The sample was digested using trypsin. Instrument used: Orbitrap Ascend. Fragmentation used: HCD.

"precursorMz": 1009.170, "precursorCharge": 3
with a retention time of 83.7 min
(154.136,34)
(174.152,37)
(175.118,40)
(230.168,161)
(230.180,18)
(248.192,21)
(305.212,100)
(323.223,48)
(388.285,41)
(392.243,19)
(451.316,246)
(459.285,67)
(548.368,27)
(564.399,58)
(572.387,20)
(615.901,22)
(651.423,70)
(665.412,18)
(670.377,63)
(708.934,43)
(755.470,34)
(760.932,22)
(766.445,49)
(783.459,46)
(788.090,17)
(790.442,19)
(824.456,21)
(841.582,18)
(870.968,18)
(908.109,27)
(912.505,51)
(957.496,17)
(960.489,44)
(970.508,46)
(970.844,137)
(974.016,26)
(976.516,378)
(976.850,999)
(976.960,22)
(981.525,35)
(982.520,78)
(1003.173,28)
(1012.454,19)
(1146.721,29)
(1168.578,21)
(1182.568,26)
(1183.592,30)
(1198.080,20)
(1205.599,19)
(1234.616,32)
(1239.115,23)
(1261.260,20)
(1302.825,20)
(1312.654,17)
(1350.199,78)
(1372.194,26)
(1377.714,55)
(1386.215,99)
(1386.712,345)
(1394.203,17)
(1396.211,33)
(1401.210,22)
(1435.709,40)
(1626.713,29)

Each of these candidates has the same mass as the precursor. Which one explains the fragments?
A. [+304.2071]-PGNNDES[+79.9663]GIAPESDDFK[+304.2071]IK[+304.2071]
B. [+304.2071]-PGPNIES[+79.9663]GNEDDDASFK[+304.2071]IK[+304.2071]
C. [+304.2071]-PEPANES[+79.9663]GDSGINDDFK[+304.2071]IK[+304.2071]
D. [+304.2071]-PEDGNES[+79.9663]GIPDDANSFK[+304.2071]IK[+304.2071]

B, [+304.2071]-PGPNIES[+79.9663]GNEDDDASFK[+304.2071]IK[+304.2071]. The matched b and y ions number 5 for A, 12 for B, 4 for C and 5 for D.

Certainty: secure
Labelled peaks: y1 (451.316); y2 (564.399); y4(2+) (572.387); y5(2+) (615.901); y6(2+) (651.423); y7(2+) (708.934); y8(2+) (766.445); y12(2+) (974.016); b2 (459.285); b4 (670.377); b5 (783.459); b6 (912.505); b7-98 (981.525); b13-98 (1626.713); b17-98(2+) (1182.568); b18-98(2+) (1239.115); a5 (755.470); precursor-98(3+) (976.516); precursor-18(3+) (1003.173); intact tag (305.212); precursor-98(3+) M+1 (976.850)